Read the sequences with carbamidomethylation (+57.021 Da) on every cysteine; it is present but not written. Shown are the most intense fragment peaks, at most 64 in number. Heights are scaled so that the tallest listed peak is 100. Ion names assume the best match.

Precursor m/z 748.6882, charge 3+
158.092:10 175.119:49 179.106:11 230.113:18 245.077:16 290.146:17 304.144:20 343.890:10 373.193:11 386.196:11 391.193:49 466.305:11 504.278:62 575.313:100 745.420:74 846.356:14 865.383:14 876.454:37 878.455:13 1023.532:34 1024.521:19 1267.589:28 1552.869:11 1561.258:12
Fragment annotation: 175.12 [y1] | 290.15 [y2] | 391.19 [y3] | 504.28 [y4] | 575.31 [y5] | 745.42 [y6] | 876.45 [y7] | 1023.53 [y8] | 1267.59 [y10] | 230.11 [b2] | 158.09 [y1-NH3] | 846.36 [b7-H2O] | 245.08 [int. DE] | 373.19 [int. MK(ac)A]
Call: TQQYDDLIDEFMK(ac)AITDR
Match probability: 99%
Other contenders: none close
Modifications: acetylation on K13
Formula: C97H150N24O35S
Theoretical neutral mass: 2243.0416 Da
Mass error: +0.5 ppm
Intensity explained: 80%
Bond coverage: 10 of 17
Taxon: Homo sapiens
Residues whose order the peaks leave open: T1-Q2, Q3-I8, D9-E10

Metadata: The biological material was derived from Homo sapiens. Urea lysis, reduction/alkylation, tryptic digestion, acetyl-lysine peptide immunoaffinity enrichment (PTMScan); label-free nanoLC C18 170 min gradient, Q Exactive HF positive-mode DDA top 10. The digesting enzyme was trypsin. Measured on Q Exactive HF.